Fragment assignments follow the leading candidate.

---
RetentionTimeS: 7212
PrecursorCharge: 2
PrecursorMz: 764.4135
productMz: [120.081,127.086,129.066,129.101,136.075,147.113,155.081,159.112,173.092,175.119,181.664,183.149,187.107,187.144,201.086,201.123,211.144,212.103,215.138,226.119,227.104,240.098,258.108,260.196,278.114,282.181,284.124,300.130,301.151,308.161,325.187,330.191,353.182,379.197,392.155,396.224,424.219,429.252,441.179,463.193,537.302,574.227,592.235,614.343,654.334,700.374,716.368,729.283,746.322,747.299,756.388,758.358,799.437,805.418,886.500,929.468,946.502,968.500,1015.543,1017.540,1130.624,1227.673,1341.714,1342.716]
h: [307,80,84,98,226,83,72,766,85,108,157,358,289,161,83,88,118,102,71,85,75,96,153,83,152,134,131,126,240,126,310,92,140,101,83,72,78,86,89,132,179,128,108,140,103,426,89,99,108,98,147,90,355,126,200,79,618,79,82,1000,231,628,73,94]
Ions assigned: imm. F (120.081), y1-H2O (129.101), imm. Y (136.075), y1 (147.113), a2 (159.112), internal PI-CO (183.149), b2 (187.107), internal PI (211.144), internal NP (212.103), y2 (260.196), internal YN (278.114), internal PIA (282.181), b3-NH3 (284.124), b3 (301.151), internal NPI (325.187), internal NPIA (396.224), internal PIAF (429.252), internal YNY (441.179), y4 (537.302), y10++ (614.343), y6 (799.437), y7-NH3 (929.468), y7 (946.502), y8 (1017.540), y9 (1130.624), y10 (1227.673), y11 (1341.714), y11 13C (1342.716)
Call: SVNPIAFVYNYLK
How sure: confident, 99%
Alternatives: none close
Modifications: none; Formula: C74H110N16O19; Theoretical neutral mass: 1526.8133 Da; Mass error: -0.6 ppm; Intensity explained: 63%; Backbone bonds with an ion: 9 of 12; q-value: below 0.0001; Source protein: Protein translocase subunit SecE (secE, P9WGN7); Location: 98-110; Taxon: Mycobacterium tuberculosis; Measured neutral mass: 1526.812 Da; Residues the ladder does not order: S1-V2, V8-Y9, N10-Y11

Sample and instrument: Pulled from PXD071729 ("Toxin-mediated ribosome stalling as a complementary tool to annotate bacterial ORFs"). Sample species: Mycobacterium tuberculosis H37Rv. The protease used was trypsin. Acquisition instrument: Orbitrap Eclipse.